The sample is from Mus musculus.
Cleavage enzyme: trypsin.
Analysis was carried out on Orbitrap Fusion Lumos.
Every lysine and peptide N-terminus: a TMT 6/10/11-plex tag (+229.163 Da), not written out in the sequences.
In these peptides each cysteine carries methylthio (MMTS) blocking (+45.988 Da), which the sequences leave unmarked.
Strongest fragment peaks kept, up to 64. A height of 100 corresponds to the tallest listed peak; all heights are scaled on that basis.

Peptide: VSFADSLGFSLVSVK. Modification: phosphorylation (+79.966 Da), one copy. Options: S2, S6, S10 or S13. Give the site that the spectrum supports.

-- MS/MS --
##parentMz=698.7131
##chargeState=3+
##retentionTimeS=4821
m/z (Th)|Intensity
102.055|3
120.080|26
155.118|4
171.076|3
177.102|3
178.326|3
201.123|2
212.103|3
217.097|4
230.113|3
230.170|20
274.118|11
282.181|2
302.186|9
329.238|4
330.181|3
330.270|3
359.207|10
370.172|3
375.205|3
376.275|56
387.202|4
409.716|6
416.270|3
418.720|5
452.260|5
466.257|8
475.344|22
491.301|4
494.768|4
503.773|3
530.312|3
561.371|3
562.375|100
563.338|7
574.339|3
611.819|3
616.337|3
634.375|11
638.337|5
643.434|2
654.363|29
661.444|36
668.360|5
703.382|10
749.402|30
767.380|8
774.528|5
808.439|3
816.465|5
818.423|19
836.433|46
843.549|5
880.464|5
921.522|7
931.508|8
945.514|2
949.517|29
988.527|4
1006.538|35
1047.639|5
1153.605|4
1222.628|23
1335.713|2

Placement on S10 fits y3 at 562.375, y4 at 661.444 and y5 at 774.528; placement on S13 does not. Putting the modification on S10 matches b6 at 836.433, b7 at 949.517 and b8 at 1006.538; putting it on S6 does not. The ion evidence from b5 at 749.402, b6 at 836.433 and b8 at 1006.538 matches a modified S10 and not a modification on S2. The modification resides on S10; written in full, VSFADSLGFS[Phospho]LVSVK.

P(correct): 99%
Labelled peaks: 120.080 is imm F | 201.123 is internal-SL | 230.170 is intact tag | 329.238 is b1 | 376.275 is y1 | 416.270 is b2 | 475.344 is y2 | 562.375 is y3 | 563.338 is b3 | 634.375 is b4 | 643.434 is y4-H2O | 661.444 is y4 | 749.402 is b5 | 774.528 is y5 | 808.439 is a6 | 818.423 is b6-H2O | 836.433 is b6 | 843.549 is y6-H3PO4 | 921.522 is a7 | 931.508 is b7-H2O | 949.517 is b7 | 988.527 is b8-H2O | 1006.538 is b8 | 1047.639 is y8-H3PO4 | 1153.605 is b9 | 1222.628 is b10-H3PO4 | 1335.713 is b11-H3PO4